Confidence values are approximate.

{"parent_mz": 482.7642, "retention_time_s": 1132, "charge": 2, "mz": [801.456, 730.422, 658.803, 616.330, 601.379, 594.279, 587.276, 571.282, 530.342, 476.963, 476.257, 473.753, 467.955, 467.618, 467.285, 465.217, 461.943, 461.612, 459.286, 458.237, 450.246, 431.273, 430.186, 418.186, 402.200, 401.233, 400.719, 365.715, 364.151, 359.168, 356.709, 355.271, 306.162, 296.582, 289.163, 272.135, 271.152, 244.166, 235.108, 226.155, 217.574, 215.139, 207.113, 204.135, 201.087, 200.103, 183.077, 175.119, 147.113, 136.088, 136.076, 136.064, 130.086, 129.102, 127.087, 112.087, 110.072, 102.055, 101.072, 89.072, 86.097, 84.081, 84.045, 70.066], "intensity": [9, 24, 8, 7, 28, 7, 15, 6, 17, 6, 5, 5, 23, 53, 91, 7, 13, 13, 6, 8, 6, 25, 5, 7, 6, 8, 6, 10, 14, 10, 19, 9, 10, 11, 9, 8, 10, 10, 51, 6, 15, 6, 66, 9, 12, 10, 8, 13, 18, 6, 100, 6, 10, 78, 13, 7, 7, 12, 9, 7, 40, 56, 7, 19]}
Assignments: 147.113 is y1 +K; 431.273 is y4 +GRA; 530.342 is y5 +V; 601.379 is y6 +A; 730.422 is y7 +E; 365.715 is y7(2+); 801.456 is y8 +A; 401.233 is y8(2+); 235.108 is b2 +YA; 364.151 is b3 +E; 129.102 is y1-H2O; 130.086 is y1-NH3; 356.709 is y7-H2O(2+); 207.113 is a2; 84.045 is immonium E-H2O; 84.081 is immonium K-NH3; 102.055 is immonium E; 112.087 is immonium R-NH3; 136.076 is immonium Y
Putative IDs:
* YAEAVGRAK	firm
Elemental formula: C42H69N13O13 | Calculated mass: 963.5138 Da | Bond coverage: 6 of 8 | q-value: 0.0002 | Protein match: Phosphoglycerate kinase 1 (Pgk1, P09411) | Protein positions: 324-332 | Order not fixed by the main ion series: G6-A8
Further peaks fit a co-eluting peptide: RSDVELKDEKPK, charge 3, m/z 481.93; its peaks: 244.166 is y2; 359.168 is b3; 458.237 is b4; 587.276 is b5; 616.330 is y5

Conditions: Sample origin: Mus musculus. Recorded for this sample: strain: NRAS-mutated mouse melanoma cells; material: cultured melanoma cells; medium: HAM F-12 with 10% fetal bovine serum; extract: anti-ARAF immunoprecipitation, on-bead tryptic digest. Digestion enzyme: trypsin. Instrument: Q Exactive HF-X; fragmentation: HCD.